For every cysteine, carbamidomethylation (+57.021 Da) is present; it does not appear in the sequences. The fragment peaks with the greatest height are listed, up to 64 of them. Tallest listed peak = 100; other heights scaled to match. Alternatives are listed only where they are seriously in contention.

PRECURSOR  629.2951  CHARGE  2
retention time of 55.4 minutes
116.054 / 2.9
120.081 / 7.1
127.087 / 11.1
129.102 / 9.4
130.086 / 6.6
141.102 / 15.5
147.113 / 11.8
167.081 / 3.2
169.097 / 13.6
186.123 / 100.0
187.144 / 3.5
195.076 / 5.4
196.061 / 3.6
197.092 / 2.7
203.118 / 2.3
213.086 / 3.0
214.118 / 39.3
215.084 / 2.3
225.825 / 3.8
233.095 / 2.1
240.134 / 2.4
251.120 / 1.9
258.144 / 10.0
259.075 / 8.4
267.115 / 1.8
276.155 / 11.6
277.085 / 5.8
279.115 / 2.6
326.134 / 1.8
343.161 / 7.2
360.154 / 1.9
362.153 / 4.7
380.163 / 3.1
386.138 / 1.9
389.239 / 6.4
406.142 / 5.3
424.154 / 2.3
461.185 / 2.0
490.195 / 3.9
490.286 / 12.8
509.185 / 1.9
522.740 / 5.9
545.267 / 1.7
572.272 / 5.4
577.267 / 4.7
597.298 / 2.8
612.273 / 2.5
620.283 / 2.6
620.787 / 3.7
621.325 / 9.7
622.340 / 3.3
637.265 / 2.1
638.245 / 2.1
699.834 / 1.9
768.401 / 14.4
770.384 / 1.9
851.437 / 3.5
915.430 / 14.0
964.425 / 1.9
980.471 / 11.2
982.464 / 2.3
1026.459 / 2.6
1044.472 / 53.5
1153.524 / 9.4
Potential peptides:
1. NVEM[Oxidation]FMTIEK (0.99)
Mods: oxidation on M4; Elemental formula: C54H88N12O18S2; Theoretical neutral mass: 1256.5781 Da; Mass error: -1.9 ppm; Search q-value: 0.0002; Protein match: SWI/SNF complex subunit SMARCC2 (SMARCC2, Q8TAQ2); Location: 120-129; Organism: Homo sapiens
Peak identities:
116.054 / 2.9 ?
120.081 / 7.1 Imm-F
127.087 / 11.1 ?
129.102 / 9.4 y1-H2O
130.086 / 6.6 y1-NH3
141.102 / 15.5 ?
147.113 / 11.8 y1
167.081 / 3.2 ?
169.097 / 13.6 ?
186.123 / 100.0 a2
187.144 / 3.5 ?
195.076 / 5.4 ?
196.061 / 3.6 ?
197.092 / 2.7 b2-NH3
203.118 / 2.3 ?
213.086 / 3.0 ?
214.118 / 39.3 b2
215.084 / 2.3 internal-MT-H2O
225.825 / 3.8 ?
233.095 / 2.1 internal-MT
240.134 / 2.4 ?
251.120 / 1.9 internal-FM-CO
258.144 / 10.0 y2-H2O
259.075 / 8.4 internal-EM[Oxidation]-H2O
267.115 / 1.8 ?
276.155 / 11.6 y2
277.085 / 5.8 internal-EM[Oxidation]
279.115 / 2.6 internal-FM
326.134 / 1.8 b3-NH3
343.161 / 7.2 b3
360.154 / 1.9 ?
362.153 / 4.7 internal-FMT-H2O
380.163 / 3.1 internal-FMT
386.138 / 1.9 ?
389.239 / 6.4 y3
406.142 / 5.3 internal-EM[Oxidation]F-H2O
424.154 / 2.3 internal-EM[Oxidation]F
461.185 / 2.0 ?
490.195 / 3.9 b4
490.286 / 12.8 y4
509.185 / 1.9 ?
522.740 / 5.9 y8++
545.267 / 1.7 ?
572.272 / 5.4 y9++
577.267 / 4.7 ?
597.298 / 2.8 prec-CH4SO++
612.273 / 2.5 ?
620.283 / 2.6 ?
620.787 / 3.7 prec-NH3++
621.325 / 9.7 y5
622.340 / 3.3 ?
637.265 / 2.1 b5
638.245 / 2.1 ?
699.834 / 1.9 ?
768.401 / 14.4 y6
770.384 / 1.9 ?
851.437 / 3.5 y7-CH4SO
915.430 / 14.0 y7
964.425 / 1.9 b8-H2O
980.471 / 11.2 y8-CH4SO
982.464 / 2.3 ?
1026.459 / 2.6 y8-H2O
1044.472 / 53.5 y8
1153.524 / 9.4 ?

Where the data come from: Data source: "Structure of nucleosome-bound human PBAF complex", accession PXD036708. Species: Homo sapiens. Recorded for this sample: strain: Expi293F; material: purified recombinant PBAF complex bound to acetylated nucleosome; treatment: DSS cross-linking with ADP-BeF3. Proteins were subjected to digestion with trypsin. Fragmentation: HCD; instrument: Q Exactive.